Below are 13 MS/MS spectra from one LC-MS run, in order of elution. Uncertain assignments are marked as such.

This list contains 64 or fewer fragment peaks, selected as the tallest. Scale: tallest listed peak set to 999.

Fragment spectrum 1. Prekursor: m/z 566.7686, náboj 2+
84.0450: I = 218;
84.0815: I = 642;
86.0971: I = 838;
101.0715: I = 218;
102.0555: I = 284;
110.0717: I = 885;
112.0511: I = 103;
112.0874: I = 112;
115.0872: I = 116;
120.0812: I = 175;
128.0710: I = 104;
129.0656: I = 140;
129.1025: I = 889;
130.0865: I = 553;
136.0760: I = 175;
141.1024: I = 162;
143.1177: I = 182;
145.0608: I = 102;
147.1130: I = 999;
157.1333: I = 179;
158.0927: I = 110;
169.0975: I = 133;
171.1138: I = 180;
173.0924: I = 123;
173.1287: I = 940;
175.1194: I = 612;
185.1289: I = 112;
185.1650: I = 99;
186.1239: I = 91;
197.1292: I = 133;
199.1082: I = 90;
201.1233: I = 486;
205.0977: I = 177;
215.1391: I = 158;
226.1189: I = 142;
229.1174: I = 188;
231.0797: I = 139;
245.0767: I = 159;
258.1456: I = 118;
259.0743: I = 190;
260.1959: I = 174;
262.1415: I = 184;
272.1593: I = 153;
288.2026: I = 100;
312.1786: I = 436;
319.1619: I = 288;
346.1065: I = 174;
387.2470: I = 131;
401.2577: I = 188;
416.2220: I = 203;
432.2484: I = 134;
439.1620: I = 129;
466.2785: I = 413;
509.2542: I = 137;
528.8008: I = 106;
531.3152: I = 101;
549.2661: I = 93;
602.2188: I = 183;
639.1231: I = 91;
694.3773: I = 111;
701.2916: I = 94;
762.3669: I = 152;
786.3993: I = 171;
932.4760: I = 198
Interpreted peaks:
* 147.1130 = y1
* 262.1415 = y2
* 319.1619 = y3
* 432.2484 = y4
* 531.3152 = y5
* 694.3773 = y6
* 416.2220 = y7^2
* 509.2542 = y9^2
* 439.1620 = b4
* 602.2188 = b5
* 701.2916 = b6
* 129.1025 = y1-H2O
* 130.0865 = y1-NH3
* 145.0608 = a2
* 84.0450 = imm. E-H2O
* 84.0815 = imm. K-NH3
* 86.0971 = imm. L/I
* 102.0555 = imm. E
* 110.0717 = imm. H
* 136.0760 = imm. Y
Putative IDs:
* N(+0.98)GEHYVIGDK (confidence 99%)

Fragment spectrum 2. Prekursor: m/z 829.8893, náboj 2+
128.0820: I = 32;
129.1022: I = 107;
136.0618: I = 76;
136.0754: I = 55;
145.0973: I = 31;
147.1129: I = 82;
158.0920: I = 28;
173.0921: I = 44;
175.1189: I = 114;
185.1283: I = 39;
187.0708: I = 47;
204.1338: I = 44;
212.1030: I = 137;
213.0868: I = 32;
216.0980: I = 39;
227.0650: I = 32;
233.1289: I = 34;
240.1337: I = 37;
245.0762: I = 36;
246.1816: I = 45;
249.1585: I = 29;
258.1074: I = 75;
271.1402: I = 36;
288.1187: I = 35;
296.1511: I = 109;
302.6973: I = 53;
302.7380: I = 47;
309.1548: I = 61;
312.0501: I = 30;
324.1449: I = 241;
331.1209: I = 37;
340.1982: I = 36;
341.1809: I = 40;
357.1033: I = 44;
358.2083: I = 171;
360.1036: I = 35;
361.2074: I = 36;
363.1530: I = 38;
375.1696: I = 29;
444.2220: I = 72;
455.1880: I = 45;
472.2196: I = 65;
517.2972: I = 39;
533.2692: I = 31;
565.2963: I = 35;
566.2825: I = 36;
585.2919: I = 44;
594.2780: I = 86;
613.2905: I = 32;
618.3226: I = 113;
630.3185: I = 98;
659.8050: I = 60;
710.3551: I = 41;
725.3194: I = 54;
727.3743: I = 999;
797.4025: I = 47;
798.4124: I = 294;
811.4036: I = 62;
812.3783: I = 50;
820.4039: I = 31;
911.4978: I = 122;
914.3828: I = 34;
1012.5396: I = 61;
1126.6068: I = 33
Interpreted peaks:
* 175.1189 = y1
* 533.2692 = y5
* 630.3185 = y6
* 727.3743 = y7
* 798.4124 = y8
* 911.4978 = y9
* 1012.5396 = y10
* 173.0921 = b2
* 288.1187 = b3
* 158.0920 = y1-NH3
* 613.2905 = y6-NH3
* 710.3551 = y7-NH3
* 914.3828 = b9-NH3
* 145.0973 = a2
* 185.1283 = int(LA)
* 187.0708 = int(AD)
* 216.0980 = int(NT)
* 227.0650 = int(DE-H2O)
* 245.0762 = int(DE)
* 360.1036 = int(DED)
Putative IDs:
* TADEDNTLAPPPSSSR as its M+1 isotope (confidence 99%)

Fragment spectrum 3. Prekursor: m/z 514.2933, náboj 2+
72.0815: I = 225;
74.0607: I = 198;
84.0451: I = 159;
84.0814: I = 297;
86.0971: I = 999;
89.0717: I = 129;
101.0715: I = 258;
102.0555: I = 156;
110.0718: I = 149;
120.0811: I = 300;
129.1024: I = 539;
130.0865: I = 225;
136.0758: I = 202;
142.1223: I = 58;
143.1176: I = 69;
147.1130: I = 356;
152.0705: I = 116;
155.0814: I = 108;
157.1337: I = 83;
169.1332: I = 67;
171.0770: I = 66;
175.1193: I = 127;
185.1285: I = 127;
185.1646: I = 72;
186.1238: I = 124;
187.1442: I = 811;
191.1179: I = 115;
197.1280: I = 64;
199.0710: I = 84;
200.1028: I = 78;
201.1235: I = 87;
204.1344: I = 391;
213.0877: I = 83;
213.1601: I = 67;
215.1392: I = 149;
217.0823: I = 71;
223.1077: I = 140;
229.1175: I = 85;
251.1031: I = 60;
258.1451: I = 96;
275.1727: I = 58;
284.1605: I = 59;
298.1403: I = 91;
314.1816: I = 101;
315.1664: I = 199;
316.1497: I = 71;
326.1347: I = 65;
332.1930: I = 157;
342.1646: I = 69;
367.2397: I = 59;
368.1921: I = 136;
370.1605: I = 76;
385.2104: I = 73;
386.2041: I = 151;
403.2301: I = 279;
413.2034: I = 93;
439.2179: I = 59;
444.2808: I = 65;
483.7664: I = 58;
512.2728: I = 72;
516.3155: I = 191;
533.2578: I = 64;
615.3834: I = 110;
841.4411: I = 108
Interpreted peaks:
* 147.1130 = y1
* 204.1344 = y2
* 332.1930 = y3
* 403.2301 = y4
* 516.3155 = y5
* 615.3834 = y6
* 215.1392 = b2
* 284.1605 = b3
* 413.2034 = b4
* 512.2728 = b5
* 129.1024 = y1-H2O
* 130.0865 = y1-NH3
* 186.1238 = y2-H2O
* 314.1816 = y3-H2O
* 315.1664 = y3-NH3
* 386.2041 = y4-NH3
* 197.1280 = b2-H2O
* 74.0607 = a1
* 187.1442 = a2
* 385.2104 = a4
* 157.1337 = int(IA-CO)
* 171.0770 = int(S(-18.01)E-CO)
* 185.1285 = int(IA)
* 185.1646 = int(VI-CO)
* 199.0710 = int(S(-18.01)E)
* 200.1028 = int(AQ)
* 201.1235 = int(EV-CO)
* 213.1601 = int(VI)
* 229.1175 = int(EV)
* 298.1403 = int(S(-18.01)EV)
* 72.0815 = imm. V
* 84.0451 = imm. E-H2O
* 84.0814 = imm. K-NH3
* 86.0971 = imm. L/I
* 101.0715 = imm. Q
* 102.0555 = imm. E
Putative IDs:
* TIS(-18.01)EVIAQGK (confidence 60%)
* TISE(-18.01)VIAQGK (confidence 25%)
The fragments leave the site open.

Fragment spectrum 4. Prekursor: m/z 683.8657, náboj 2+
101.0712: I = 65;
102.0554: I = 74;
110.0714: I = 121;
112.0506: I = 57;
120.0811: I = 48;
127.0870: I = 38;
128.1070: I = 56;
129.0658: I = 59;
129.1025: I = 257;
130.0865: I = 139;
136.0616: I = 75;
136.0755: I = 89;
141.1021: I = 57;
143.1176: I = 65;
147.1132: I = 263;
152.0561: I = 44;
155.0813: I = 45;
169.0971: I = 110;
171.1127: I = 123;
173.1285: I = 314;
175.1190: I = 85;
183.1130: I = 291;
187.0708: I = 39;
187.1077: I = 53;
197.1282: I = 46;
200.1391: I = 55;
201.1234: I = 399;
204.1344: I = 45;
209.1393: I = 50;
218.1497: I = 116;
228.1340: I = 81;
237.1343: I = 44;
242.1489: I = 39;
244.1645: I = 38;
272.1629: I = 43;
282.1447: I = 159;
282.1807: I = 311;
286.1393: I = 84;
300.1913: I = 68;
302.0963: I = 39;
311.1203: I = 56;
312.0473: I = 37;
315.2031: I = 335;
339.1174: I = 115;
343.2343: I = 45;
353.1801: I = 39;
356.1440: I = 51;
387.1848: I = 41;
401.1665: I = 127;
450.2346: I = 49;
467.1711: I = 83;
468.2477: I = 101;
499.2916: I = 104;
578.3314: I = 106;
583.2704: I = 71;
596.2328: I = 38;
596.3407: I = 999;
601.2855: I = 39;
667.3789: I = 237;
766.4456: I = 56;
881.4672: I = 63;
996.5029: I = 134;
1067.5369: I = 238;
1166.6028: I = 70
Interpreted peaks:
* 147.1132 = y1
* 218.1497 = y2
* 315.2031 = y3
* 499.2916 = y5
* 596.3407 = y6
* 667.3789 = y7
* 766.4456 = y8
* 881.4672 = y9
* 996.5029 = y10
* 1067.5369 = y11
* 1166.6028 = y12
* 201.1234 = b2
* 300.1913 = b3
* 601.2855 = b6
* 129.1025 = y1-H2O
* 130.0865 = y1-NH3
* 200.1391 = y2-H2O
* 183.1130 = b2-H2O
* 282.1807 = b3-H2O
* 468.2477 = b5-H2O
* 583.2704 = b6-H2O
* 173.1285 = a2
* 141.1021 = int(AP-CO)
* 143.1176 = int(VA-CO)
* 169.0971 = int(AP)
* 171.1127 = int(VA)
* 187.0708 = int(AD)
* 272.1629 = int(TVA)
* 282.1447 = int(APP(+15.99))
* 286.1393 = int(VAD)
* 302.0963 = int(ADD)
* 353.1801 = int(APP(+15.99)A)
* 387.1848 = int(TVAD)
* 401.1665 = int(VADD)
* 450.2346 = int(PP(+15.99)APA)
Putative IDs:
* VTVADDVAPP(+15.99)APAK (confidence 65%)
* VTVADDVAP(+15.99)PAPAK (confidence 5%)
The fragments leave the site open.

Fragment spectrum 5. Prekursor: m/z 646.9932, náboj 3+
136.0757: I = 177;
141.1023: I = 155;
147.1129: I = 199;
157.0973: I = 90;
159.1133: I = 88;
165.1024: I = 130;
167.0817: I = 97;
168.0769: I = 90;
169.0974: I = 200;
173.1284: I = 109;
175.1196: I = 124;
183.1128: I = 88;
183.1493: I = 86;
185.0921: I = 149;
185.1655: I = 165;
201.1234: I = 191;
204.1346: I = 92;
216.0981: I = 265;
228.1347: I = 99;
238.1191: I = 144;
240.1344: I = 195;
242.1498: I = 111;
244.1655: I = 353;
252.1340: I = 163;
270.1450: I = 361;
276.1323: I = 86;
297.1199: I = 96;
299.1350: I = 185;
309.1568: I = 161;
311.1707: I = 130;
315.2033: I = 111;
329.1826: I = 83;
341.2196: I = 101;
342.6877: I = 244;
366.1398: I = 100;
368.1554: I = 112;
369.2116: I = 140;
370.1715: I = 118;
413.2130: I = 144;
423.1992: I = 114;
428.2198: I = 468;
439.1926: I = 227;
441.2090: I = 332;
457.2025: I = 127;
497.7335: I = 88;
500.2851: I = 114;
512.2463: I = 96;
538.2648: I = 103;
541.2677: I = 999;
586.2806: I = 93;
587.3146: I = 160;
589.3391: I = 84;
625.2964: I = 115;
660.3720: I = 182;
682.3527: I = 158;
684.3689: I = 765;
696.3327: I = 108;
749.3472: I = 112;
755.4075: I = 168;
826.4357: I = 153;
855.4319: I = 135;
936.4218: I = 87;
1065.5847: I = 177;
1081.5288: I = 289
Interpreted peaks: none made
Putative IDs: not identified

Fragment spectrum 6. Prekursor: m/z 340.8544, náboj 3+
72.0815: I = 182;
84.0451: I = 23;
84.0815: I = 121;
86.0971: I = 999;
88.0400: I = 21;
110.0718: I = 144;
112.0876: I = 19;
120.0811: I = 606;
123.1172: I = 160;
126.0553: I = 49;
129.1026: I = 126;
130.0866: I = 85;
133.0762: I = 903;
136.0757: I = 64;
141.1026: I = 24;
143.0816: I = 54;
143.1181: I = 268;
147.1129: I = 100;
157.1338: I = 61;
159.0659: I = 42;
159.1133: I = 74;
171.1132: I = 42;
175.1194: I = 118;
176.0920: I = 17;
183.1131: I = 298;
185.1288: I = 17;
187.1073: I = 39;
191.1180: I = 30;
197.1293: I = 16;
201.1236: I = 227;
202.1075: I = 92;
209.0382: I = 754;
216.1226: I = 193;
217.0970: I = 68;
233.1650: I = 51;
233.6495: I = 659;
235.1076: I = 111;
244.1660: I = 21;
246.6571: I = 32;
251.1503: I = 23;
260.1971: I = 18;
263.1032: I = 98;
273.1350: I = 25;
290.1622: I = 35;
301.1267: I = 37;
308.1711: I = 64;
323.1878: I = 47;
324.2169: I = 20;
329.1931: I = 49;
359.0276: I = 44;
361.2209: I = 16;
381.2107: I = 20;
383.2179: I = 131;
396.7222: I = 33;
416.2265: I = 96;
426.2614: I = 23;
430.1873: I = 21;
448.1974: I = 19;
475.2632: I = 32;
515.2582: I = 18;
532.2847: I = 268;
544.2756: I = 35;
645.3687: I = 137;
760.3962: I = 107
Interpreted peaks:
* 175.1194 = y1
* 361.2209 = y2
* 475.2632 = y3
* 532.2847 = y4
* 645.3687 = y5
* 323.1878 = y5^2
* 760.3962 = y6
* 515.2582 = y4-NH3
* 233.1650 = a2
* 86.0971 = imm. L/I
* 88.0400 = imm. D
* 112.0876 = imm. R-NH3
* 120.0811 = imm. F
Putative IDs:
* IFDLGNK(+58.01)R (confidence 75%)

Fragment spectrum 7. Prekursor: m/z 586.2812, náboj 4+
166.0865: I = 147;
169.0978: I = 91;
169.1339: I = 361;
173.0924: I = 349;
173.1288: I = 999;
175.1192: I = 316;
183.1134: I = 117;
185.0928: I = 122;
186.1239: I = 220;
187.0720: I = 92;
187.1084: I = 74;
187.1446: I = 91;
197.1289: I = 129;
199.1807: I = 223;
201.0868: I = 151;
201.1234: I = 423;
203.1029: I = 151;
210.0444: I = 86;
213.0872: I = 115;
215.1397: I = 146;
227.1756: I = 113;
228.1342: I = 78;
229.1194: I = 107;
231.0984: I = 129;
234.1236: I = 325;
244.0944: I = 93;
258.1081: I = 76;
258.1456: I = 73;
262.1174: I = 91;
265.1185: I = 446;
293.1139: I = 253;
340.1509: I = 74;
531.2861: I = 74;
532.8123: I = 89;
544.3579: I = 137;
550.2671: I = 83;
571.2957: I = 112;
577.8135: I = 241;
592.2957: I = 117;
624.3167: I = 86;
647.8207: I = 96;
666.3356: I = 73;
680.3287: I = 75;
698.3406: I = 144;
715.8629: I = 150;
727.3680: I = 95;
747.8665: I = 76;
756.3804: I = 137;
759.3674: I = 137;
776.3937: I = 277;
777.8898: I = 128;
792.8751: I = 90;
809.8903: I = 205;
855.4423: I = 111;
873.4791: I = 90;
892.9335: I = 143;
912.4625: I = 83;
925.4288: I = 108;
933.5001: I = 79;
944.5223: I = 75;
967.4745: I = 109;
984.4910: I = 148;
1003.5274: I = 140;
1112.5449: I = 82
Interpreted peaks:
* 544.3579 = y4
* 873.4791 = y7
* 571.2957 = y9^2
* 680.3287 = y11^2
* 759.3674 = y13^2
* 809.8903 = y14^2
* 201.1234 = b2
* 727.3680 = y13-CH4SO^2
* 777.8898 = y14-CH4SO^2
* 183.1134 = b2-H2O
* 173.1288 = a2
Putative IDs:
* TVYETETSAM(+15.99)AHMDVDQIRK as its M+1 isotope (confidence 75%)
* TVYETETSAMAHM(+15.99)DVDQIRK as its M+1 isotope (confidence 10%)
The fragments leave the site open.

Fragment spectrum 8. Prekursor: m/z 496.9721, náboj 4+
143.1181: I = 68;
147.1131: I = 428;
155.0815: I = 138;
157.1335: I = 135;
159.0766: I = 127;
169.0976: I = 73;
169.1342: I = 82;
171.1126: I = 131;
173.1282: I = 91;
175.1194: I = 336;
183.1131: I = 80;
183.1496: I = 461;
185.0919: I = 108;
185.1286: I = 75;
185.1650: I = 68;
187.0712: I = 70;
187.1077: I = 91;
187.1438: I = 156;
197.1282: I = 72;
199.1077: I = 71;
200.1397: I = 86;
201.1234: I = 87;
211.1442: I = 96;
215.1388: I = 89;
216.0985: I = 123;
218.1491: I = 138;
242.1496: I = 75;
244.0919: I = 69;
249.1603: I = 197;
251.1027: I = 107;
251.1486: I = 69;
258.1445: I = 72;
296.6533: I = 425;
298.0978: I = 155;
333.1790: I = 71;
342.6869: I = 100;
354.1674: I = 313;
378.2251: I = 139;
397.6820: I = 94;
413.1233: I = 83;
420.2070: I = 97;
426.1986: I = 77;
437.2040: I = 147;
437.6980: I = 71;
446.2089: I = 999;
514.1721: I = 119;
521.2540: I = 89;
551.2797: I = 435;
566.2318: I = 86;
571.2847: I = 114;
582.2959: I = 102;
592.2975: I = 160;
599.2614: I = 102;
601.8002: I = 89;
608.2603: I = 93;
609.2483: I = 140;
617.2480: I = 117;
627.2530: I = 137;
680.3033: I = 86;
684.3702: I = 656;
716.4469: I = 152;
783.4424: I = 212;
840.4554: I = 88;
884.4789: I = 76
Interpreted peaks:
* 147.1131 = y1
* 333.1790 = y3
* 420.2070 = y4
* 521.2540 = y5
* 592.2975 = y6
* 296.6533 = y6^2
* 298.0978 = b2
* 413.1233 = b3
* 514.1721 = b4
* 627.2530 = b5
* 258.1445 = y2-H2O
* 609.2483 = b5-H2O
* 617.2480 = b11-H2O^2
* 599.2614 = a5
Putative IDs:
* C(+57.02)HDTLVVDTATAAATSGEK + a calcium ion in place of two protons (+37.947 Da) (site open) (confidence 90%)

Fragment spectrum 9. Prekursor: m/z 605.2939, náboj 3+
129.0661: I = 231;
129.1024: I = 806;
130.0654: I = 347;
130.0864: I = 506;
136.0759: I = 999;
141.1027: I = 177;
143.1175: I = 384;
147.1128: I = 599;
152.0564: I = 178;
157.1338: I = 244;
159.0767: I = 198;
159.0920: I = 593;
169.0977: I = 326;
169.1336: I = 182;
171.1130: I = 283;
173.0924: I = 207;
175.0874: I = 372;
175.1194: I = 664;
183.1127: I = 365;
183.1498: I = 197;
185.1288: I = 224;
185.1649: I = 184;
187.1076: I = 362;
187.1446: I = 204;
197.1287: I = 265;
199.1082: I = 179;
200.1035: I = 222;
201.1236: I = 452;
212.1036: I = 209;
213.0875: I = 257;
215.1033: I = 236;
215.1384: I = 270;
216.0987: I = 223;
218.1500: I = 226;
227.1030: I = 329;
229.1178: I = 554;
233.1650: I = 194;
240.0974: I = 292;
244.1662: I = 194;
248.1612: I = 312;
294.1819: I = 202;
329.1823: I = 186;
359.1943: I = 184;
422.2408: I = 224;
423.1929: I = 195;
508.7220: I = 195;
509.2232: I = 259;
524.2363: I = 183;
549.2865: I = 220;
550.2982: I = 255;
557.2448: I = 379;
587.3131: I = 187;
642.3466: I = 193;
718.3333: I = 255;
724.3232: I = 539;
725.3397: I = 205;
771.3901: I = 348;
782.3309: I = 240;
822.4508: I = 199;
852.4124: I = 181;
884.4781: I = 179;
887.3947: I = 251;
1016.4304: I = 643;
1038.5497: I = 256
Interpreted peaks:
* 147.1128 = y1
* 423.1929 = y3
* 524.2363 = y4
* 782.3309 = y6
* 642.3466 = b6
* 771.3901 = b7
* 884.4781 = b8
* 129.1024 = y1-H2O
* 130.0864 = y1-NH3
* 359.1943 = y3-CH4SO
Putative IDs:
* KIDEGVELFEETM(+15.99)EK as its M+1 isotope (confidence 90%)

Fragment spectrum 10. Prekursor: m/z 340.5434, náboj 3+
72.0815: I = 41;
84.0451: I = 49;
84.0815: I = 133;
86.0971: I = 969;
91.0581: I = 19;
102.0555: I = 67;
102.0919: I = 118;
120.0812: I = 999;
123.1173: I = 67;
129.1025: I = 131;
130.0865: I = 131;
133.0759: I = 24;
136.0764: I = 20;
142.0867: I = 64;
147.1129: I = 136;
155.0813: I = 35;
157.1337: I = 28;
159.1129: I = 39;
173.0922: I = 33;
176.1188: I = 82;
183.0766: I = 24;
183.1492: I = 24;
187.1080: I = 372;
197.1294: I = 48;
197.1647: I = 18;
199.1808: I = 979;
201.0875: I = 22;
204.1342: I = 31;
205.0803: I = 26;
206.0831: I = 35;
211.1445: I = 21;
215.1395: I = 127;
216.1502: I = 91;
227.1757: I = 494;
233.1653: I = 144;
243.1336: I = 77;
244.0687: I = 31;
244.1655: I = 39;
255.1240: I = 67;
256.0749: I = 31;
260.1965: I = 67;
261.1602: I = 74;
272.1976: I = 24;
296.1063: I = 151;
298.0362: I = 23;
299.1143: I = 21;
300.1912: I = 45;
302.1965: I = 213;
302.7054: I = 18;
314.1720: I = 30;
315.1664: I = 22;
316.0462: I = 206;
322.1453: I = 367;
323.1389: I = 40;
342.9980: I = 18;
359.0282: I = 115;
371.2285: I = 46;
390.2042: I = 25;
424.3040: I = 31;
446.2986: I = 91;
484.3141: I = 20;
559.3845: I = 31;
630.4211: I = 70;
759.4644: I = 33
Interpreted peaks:
* 147.1129 = y1
* 260.1965 = y2
* 446.2986 = y3
* 559.3845 = y4
* 630.4211 = y5
* 759.4644 = y6
* 261.1602 = b2
* 390.2042 = b3
* 129.1025 = y1-H2O
* 130.0865 = y1-NH3
* 215.1395 = y3-NH3^2
* 371.2285 = y6-H2O^2
* 233.1653 = a2
* 314.1720 = int(LEA)
* 484.3141 = int(AIK(+58.01)I)
* 84.0451 = imm. E-H2O
* 84.0815 = imm. K-NH3
* 86.0971 = imm. L/I
* 102.0555 = imm. E
* 120.0812 = imm. F
Putative IDs:
* FLEAIK(+58.01)IK (confidence 75%)

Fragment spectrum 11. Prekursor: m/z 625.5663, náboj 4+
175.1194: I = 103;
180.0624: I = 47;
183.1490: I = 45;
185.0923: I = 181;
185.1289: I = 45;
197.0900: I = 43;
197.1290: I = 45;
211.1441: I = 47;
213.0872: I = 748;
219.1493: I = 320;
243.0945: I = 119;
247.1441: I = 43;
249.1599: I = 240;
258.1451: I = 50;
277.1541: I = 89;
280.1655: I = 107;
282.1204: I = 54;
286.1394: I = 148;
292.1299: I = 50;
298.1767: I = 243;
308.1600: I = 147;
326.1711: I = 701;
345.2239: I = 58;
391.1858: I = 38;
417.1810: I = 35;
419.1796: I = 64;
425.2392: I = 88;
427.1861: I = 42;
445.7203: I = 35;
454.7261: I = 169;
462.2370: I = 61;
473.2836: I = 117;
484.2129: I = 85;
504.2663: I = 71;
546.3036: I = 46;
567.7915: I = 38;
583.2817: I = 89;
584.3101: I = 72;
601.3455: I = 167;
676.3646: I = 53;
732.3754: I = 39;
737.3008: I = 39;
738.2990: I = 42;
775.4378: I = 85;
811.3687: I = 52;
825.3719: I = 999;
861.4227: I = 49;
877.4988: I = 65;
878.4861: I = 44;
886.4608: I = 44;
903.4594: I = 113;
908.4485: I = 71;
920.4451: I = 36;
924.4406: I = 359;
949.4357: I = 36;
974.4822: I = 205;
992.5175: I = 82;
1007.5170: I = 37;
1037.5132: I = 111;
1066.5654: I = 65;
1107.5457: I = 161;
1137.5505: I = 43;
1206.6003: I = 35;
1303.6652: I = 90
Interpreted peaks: none made
Putative IDs: no reliable match

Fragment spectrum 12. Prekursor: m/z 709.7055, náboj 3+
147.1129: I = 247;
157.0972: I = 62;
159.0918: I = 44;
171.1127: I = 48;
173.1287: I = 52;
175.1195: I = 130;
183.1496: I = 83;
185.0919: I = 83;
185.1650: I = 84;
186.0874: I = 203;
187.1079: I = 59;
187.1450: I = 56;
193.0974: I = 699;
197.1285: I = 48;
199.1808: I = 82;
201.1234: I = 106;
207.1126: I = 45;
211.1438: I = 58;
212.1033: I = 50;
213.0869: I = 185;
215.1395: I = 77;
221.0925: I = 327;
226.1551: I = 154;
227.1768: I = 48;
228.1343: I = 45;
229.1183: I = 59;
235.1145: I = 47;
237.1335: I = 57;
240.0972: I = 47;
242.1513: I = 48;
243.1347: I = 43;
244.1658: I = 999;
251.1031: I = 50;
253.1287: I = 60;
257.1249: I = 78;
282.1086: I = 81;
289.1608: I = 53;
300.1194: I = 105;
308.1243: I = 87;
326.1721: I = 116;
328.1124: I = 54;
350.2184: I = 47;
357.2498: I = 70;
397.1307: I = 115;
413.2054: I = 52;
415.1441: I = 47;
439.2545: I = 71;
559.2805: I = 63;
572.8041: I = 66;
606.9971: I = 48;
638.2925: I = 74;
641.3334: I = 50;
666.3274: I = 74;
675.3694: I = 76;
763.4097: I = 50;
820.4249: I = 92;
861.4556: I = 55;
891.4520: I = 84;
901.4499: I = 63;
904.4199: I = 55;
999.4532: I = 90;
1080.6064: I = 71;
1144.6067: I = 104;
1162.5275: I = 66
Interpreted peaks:
* 147.1129 = y1
* 244.1658 = y2
* 357.2498 = y3
* 1144.6067 = y11
* 572.8041 = y11^2
* 641.3334 = y12^2
* 606.9971 = y17^3
* 221.0925 = b2
* 308.1243 = b3
* 226.1551 = y2-H2O
* 193.0974 = a2
* 157.0972 = int(SP-CO)
* 173.1287 = int(SI-CO)
* 183.1496 = int(IP-CO)
* 185.0919 = int(SP)
* 186.0874 = int(AN)
* 199.1808 = int(LI-CO)
* 201.1234 = int(SI)
* 211.1438 = int(IP)
* 213.0869 = int(PD)
* 227.1768 = int(LI)
* 229.1183 = int(DL)
* 237.1335 = int(VH)
* 251.1031 = int(YS)
* 282.1086 = int(SPD-H2O)
* 300.1194 = int(SPD)
* 326.1721 = int(PDL)
* 350.2184 = int(IVH)
* 413.2054 = int(SPDL)
* 439.2545 = int(PDLI)
Putative IDs:
* GYSPDLIVHP(+15.99)GMTANSIIPK as its M+1 isotope (confidence 45%)
* GYSPDLIVHPGM(+15.99)TANSIIPK as its M+1 isotope (confidence 40%)
The fragments leave the site open.

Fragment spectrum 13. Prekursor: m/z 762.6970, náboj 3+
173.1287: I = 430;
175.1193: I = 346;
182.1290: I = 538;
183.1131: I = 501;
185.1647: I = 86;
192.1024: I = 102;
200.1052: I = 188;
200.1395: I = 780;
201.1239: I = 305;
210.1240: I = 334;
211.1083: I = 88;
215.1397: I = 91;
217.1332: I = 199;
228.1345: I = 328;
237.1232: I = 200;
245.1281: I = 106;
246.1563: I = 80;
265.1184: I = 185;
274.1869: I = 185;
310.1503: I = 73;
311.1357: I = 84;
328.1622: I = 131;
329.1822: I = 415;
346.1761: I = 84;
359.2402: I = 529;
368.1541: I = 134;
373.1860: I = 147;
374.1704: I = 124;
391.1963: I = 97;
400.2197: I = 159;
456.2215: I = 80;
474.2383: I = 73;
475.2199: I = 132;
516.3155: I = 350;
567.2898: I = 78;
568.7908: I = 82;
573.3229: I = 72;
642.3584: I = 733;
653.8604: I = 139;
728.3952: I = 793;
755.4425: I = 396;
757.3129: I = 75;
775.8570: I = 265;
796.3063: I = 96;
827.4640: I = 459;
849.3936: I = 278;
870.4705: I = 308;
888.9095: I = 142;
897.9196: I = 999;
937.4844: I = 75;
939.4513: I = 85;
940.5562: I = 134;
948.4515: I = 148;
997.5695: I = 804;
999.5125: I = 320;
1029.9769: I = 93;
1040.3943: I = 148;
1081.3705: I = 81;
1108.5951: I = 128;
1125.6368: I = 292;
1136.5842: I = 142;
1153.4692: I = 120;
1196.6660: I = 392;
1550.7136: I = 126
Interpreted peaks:
* 175.1193 = y1
* 246.1563 = y2
* 359.2402 = y3
* 642.3584 = y6
* 755.4425 = y7
* 870.4705 = y8
* 999.5125 = y9
* 568.7908 = y10^2
* 1550.7136 = y14
* 775.8570 = y14^2
* 849.3936 = y15^2
* 897.9196 = y16^2
* 948.4515 = y17^2
* 1029.9769 = y18^2
* 228.1345 = b2
* 391.1963 = b3
* 888.9095 = y16-H2O^2
* 210.1240 = b2-H2O
* 211.1083 = b2-NH3
* 373.1860 = b3-H2O
* 374.1704 = b3-NH3
* 474.2383 = b4-H2O
* 475.2199 = b4-NH3
* 757.3129 = b13-H2O^2
* 200.1395 = a2
* 217.1332 = int(PF-CO)
* 237.1232 = int(YT-CO)
* 245.1281 = int(PF)
* 265.1184 = int(YT)
* 346.1761 = int(TPF)
* 368.1541 = int(THE)
Putative IDs:
* QVYTPFTD(-18.01)DTHEDLPADIAR (confidence 35%)
* QVYTPFTDD(-18.01)THEDLPADIAR (confidence 35%)
* QVYTPFTDDT(-18.01)HEDLPADIAR (confidence 10%)
* QVYTPFT(-18.01)DDTHEDLPADIAR (confidence 10%)
The fragments leave the site open.

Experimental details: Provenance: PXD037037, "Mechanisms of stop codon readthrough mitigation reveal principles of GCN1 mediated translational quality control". Organisms in this study: Caenorhabditis elegans and Homo sapiens. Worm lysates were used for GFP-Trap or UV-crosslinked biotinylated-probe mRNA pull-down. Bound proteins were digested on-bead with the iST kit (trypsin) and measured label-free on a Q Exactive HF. The enzyme used for digestion was trypsin. Spectra were acquired by HCD fragmentation; the instrument was Q Exactive HF.